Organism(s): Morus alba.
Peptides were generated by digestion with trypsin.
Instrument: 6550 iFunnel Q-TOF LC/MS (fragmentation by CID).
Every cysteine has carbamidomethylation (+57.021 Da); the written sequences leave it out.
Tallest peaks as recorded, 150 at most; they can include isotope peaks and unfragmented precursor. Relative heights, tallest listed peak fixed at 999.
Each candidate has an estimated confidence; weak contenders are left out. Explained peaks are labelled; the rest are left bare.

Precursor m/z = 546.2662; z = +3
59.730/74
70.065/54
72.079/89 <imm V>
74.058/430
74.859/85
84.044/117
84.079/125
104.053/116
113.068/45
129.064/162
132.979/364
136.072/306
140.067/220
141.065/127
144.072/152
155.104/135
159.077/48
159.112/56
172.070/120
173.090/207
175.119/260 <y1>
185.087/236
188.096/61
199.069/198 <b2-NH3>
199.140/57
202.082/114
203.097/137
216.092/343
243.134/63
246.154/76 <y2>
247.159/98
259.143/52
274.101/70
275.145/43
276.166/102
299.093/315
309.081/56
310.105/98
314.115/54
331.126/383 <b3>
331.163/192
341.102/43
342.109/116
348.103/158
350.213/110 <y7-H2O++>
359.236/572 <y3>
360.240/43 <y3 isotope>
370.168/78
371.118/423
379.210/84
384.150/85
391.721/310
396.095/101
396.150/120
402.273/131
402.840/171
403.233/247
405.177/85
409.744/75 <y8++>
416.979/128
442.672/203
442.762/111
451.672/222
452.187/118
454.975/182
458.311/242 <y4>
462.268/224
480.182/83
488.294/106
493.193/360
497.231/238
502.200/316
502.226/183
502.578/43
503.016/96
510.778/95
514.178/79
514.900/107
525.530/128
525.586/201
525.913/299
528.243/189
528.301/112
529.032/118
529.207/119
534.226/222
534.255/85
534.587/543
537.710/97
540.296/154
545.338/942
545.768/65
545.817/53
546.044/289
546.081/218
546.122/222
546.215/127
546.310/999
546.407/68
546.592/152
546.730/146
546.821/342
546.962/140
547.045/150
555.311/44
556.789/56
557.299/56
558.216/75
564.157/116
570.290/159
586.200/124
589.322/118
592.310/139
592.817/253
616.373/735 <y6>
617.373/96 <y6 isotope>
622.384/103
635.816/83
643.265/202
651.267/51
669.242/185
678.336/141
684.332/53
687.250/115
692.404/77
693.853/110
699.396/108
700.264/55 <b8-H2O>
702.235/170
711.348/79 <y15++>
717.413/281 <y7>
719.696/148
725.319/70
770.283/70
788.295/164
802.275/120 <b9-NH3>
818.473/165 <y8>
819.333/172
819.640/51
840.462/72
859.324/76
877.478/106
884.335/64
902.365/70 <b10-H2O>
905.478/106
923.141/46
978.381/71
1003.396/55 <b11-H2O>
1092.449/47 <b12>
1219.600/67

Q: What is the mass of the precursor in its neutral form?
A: With 1.00728 as the proton mass, (m/z − 1.00728) × 3 = 1635.777 Da.

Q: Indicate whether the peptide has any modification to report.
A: No.

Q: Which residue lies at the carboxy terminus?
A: Arginine, R.

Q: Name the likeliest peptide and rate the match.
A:
1. TNDSAGDGTTTASVLAR (high, 99%)

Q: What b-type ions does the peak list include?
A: b3 and b12.